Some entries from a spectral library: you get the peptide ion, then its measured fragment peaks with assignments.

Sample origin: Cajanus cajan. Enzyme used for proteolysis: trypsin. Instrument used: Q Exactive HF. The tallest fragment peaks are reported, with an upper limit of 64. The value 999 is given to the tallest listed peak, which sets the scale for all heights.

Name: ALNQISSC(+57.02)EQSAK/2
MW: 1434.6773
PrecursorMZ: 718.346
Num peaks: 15
131.08 59
132.08 74
135.82 61
147.11 99 y1
157.13 198 a2
222.28 999
226.08 61
243.11 299 int(NQ)
299.17 63 b3
305.18 67 y3
323.98 67
722.32 89 y6
809.35 96 y7
896.38 833 y8
1009.46 407 y9
Confidence: confident

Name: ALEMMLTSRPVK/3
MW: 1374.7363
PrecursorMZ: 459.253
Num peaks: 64
130.07 103
130.09 261 y1-NH3
147.11 249 y1
157.13 822 a2
159.09 382
167.08 212
172.12 51
175.12 109
185.09 260
185.13 204 b2
187.09 130
201.12 294
215.14 134 int(LT)
216.13 69
217.14 164
229.12 82
233.10 349 int(EM-CO)
234.14 229
235.09 148 int(MM-CO)
243.08 61 int(EM-H2O)
243.13 107 int(LE)
261.09 273 int(EM)
263.09 88 int(MM)
288.20 200
305.18 135
343.23 87 y3
345.19 114 int(TSR)
360.69 52
374.12 109 int(EMM-H2O)
392.13 54 int(EMM)
400.75 60 y7 2+
428.26 93
439.73 120
452.25 163
453.24 60
453.73 152
466.27 59 y8 2+
499.33 55 y4
511.23 263
513.27 70
527.27 120
531.79 52 y9 2+
559.32 172
562.79 68
586.37 293 y5
589.31 51
596.32 48 y10 2+
638.33 81
669.41 74 y6-H2O
670.39 78 y6-NH3
672.40 128
687.41 999 y6
689.40 65
693.37 220
721.36 220
782.49 76 y7-H2O
783.48 54 y7-NH3
800.50 742 y7
803.45 105
879.45 51
906.46 78
907.44 98
931.54 514 y8
1062.58 66 y9
Confidence: confident

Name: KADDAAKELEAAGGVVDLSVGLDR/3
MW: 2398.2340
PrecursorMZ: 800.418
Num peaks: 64
130.07 561
130.09 152
132.08 93
147.11 213
159.09 555
170.06 480
175.12 291 y1
199.11 77
200.14 83 b2
201.12 101 int(LS)
214.12 68 int(GGV)
215.14 80 int(EL-CO)
227.10 91
230.08 106
243.13 121 int(EL)
257.16 80
288.17 47
316.17 125
333.19 353
430.19 104 b4
443.23 70 y4-NH3
460.25 297 y4
490.24 106
501.23 112 b5
543.29 176
559.32 208 y5
572.27 289 b6
589.29 173
593.31 86
646.35 374 y6
648.24 89
664.28 284
664.33 111 b14 2+
676.24 93
698.28 78
699.86 151
700.36 249 b7
707.79 49
711.78 233
712.28 297
717.78 99
726.78 91
759.44 814 y7
811.40 100 b8-H2O
829.41 98 b8
874.46 896 y8
919.34 110
950.53 204
951.53 253
973.53 999 y9
987.55 176
1058.59 230
1071.53 100 b10
1072.60 186 y10
1109.40 84
1129.62 523 y11
1186.64 747 y12
1213.61 70 b12
1238.46 106
1257.68 372 y13
1286.68 74
1299.72 86
1328.71 195 y14
1457.75 82 y15
Confidence: confident

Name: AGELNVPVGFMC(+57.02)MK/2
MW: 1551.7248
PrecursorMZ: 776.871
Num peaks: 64
130.07 37
130.09 41 y1-NH3
136.08 104
141.07 42
147.11 50 y1
159.09 101
169.10 37
175.12 53
183.11 40
183.15 39
186.09 35
186.12 41 int(NV-CO)
187.07 101 int(GE)
197.13 152 int(VP)
213.09 33
214.12 41 int(NV)
215.14 83 int(EL-CO)
228.13 110 int(LN)
243.13 44 int(EL)
247.11 43
251.15 47
254.15 88 int(PVG)
258.11 303 b3
289.13 39
292.08 45 int(MC(+57.02))
300.15 37 int(GEL)
306.16 90
312.16 80
326.17 34
339.17 81 int(ELN-H2O)
357.18 37 int(ELN)
371.19 47 b4
373.22 100
375.17 44
393.18 46
401.22 119 int(PVGF)
425.24 40
438.18 224 y3
440.21 42
468.21 109 b5-NH3
471.22 32
532.26 48 int(PVGFM)
539.28 91
567.28 35 b6-NH3
569.22 136 y4
584.30 122 b6
692.29 33 int(PVGFMC(+57.02))
697.35 138
716.30 35 y5
773.32 292 y6
798.40 133
823.33 45
872.38 43 y7
891.43 45
893.48 41
927.57 83
928.57 168
935.46 277
969.44 999 y8
988.49 139
1048.54 153
1068.50 103 y9
1138.71 103
1182.54 45 y10
Confidence: confident

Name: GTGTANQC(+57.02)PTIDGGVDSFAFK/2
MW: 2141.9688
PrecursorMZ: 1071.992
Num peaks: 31
130.09 79 y1-NH3
175.12 92
213.16 93
215.14 74 int(TI)
243.11 82 int(NQ)
294.18 99 y2
299.13 95 b4-H2O
365.22 149 y3
467.19 96
485.20 77 b6-NH3
501.28 120
511.32 122
512.33 143
595.25 81
599.32 428 y5
613.26 112 b7-NH3
714.35 81 y6
723.89 134
755.28 98
755.36 99
773.29 102 b8-NH3
911.42 125
927.46 795 y9
1042.48 430 y10
1050.48 90
1155.57 98 y11
1256.61 148 y12
1335.65 95 y13-H2O
1353.67 999 y13
1513.69 246 y14
1625.74 99
Confidence: confident

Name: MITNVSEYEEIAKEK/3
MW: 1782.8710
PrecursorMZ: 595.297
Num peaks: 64
130.09 98 y1-NH3
136.08 617 Imm-Y
143.12 44
147.11 104 y1
169.13 41
171.08 52
172.12 612
175.12 182
186.12 131
187.07 125
191.12 45
199.07 115
200.14 100
201.12 138
207.11 143
209.09 50
212.10 56
215.14 57
216.10 604
217.08 107
217.14 999 a2
227.10 47
229.12 54
235.11 164
237.12 328
240.13 106
245.13 118 b2
258.11 129
258.14 123 y2-H2O
265.12 87
276.16 95 y2
293.11 96
315.17 134 int(TNV)
322.14 48
328.19 42
329.18 40 int(ITN)
357.25 55
404.25 99 y3
405.18 53
428.74 51
430.28 106
475.29 202 y4
573.36 52
588.37 161 y5
613.30 44 y10 2+
638.23 103
686.38 634
702.41 57
717.41 149 y6
770.38 44 y13 2+
785.45 102
797.41 99
846.46 172 y7
855.47 168
856.47 327
865.47 99
868.45 90
924.47 152
925.47 490
1009.52 300 y8
1079.49 105
1138.56 96 y9
1225.59 370 y10
1324.66 95 y11
Confidence: confident